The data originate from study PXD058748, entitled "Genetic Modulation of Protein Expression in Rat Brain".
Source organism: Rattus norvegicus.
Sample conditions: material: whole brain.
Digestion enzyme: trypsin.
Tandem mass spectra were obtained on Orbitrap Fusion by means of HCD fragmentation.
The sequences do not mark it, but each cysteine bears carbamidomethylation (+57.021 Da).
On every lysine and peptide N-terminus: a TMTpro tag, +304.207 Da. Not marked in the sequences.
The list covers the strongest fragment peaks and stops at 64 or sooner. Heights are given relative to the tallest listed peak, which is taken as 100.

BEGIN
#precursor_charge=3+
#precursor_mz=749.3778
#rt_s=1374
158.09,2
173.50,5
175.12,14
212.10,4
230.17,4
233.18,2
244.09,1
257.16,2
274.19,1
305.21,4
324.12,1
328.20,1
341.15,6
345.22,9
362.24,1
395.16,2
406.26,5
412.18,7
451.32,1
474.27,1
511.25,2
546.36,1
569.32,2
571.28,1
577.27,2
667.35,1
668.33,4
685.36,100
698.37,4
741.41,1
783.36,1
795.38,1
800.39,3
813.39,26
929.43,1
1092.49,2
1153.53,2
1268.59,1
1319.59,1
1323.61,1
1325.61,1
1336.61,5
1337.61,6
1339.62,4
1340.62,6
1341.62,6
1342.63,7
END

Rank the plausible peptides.
IYIDPFTYEDPNEAVR
Assignment confidence: 0.99
Next best: -

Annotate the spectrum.
175.12 is y1; 274.19 is y2; 345.22 is y3; 474.27 is y4; 685.36 is y6; 800.39 is y7; 929.43 is y8; 1092.49 is y9; 1340.62 is y11; 158.09 is y1-NH3; 257.16 is y2-NH3; 328.20 is y3-NH3; 571.28 is y5-NH3; 667.35 is y6-H2O; 668.33 is y6-NH3; 783.36 is y7-NH3; 212.10 is PN internal; 244.09 is NE internal; 341.15 is PNE internal; 412.18 is PNEA internal; 511.25 is PNEAV internal; 305.21 is tag ion; 1341.62 is y11 13C; 1342.63 is y11 13C2